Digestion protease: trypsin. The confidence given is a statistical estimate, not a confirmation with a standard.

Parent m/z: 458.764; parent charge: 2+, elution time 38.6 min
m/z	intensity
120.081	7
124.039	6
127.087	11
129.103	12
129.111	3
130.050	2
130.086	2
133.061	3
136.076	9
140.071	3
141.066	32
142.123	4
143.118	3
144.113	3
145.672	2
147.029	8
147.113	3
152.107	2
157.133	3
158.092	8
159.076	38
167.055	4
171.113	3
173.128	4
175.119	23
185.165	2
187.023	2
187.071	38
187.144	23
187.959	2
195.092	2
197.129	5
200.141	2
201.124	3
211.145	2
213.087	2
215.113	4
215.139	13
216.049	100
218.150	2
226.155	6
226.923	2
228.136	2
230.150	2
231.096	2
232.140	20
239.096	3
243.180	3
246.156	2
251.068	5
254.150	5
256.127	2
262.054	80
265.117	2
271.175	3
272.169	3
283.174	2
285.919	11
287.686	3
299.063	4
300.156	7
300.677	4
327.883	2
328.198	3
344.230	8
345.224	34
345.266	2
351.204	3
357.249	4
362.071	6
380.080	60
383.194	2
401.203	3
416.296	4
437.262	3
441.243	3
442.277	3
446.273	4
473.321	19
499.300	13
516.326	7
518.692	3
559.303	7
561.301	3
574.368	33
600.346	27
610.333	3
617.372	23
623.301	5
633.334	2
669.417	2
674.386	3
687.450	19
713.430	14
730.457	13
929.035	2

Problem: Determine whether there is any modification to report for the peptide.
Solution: Yep: carbamylation on K5.

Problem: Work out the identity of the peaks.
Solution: 175.119 = y1 | 232.140 = y2 | 345.224 = y3 | 516.326 = y4 | 617.372 = y5 | 730.457 = y6 | 187.071 = b2 | 300.156 = b3 | 401.203 = b4 | 158.092 = y1-NH3 | 215.113 = y2-NH3 | 328.198 = y3-NH3 | 499.300 = y4-NH3 | 600.346 = y5-NH3 | 300.677 = y5-NH3 2+ | 713.430 = y6-NH3 | 383.194 = b4-H2O | 159.076 = a2

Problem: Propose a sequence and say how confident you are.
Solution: GELTK(+43.01)LGR 0.90

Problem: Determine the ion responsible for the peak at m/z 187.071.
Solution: The peak at m/z 187.071 is b2: the first 2 residues (GE), charge 1+.

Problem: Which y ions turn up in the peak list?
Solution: y1, y2, y3, y4, y5 and y6.

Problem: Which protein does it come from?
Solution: RNA helicase (PTSG_06886, F2UF32, Salpingoeca rosetta), residues 810 to 817.